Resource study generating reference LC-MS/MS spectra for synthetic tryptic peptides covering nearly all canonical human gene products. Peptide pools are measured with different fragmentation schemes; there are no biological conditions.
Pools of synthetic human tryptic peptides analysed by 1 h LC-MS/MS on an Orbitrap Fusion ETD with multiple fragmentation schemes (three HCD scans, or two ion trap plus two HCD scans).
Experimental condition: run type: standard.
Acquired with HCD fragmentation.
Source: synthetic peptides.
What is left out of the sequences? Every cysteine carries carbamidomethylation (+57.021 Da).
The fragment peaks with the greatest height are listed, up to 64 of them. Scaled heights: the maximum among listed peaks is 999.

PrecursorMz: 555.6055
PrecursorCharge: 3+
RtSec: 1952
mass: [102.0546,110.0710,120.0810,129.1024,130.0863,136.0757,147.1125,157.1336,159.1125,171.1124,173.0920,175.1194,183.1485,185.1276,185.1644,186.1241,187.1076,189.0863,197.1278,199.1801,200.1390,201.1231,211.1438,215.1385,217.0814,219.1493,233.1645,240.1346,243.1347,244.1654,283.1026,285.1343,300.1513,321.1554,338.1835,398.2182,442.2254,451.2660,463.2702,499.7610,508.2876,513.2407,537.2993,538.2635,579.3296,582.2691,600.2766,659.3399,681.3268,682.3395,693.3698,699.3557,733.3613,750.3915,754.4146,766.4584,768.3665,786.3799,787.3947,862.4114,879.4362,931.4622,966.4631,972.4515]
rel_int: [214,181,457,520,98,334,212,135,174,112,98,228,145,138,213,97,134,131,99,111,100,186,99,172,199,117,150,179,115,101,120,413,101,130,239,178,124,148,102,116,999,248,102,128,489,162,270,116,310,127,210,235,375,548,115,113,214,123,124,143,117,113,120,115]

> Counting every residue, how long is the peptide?
15 residues in total.

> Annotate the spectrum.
{"102.0546": "imm. E", "110.0710": "imm. H", "120.0810": "imm. F", "136.0757": "imm. Y", "159.1125": "internal SV-CO", "171.1124": "internal GL", "175.1194": "y1", "187.1076": "internal SV", "189.0863": "internal SE-CO", "217.0814": "internal SE", "285.1343": "b2", "321.1554": "y2-NH3", "338.1835": "y2", "398.2182": "b3", "451.2660": "y3", "508.2876": "y4", "513.2407": "b4", "579.3296": "y5", "582.2691": "b5-H2O", "600.2766": "b5", "681.3268": "b6-H2O", "682.3395": "y13-NH3++", "693.3698": "y6", "699.3557": "b6", "733.3613": "y7-NH3", "750.3915": "y7", "768.3665": "b7-H2O", "786.3799": "b7", "862.4114": "y8-NH3", "879.4362": "y8", "966.4631": "y9", "972.4515": "b9"}

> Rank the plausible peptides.
FHIDSVSEGNAGLYR 99%

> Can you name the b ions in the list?
b2, b3, b4, b5, b6, b7 and b9.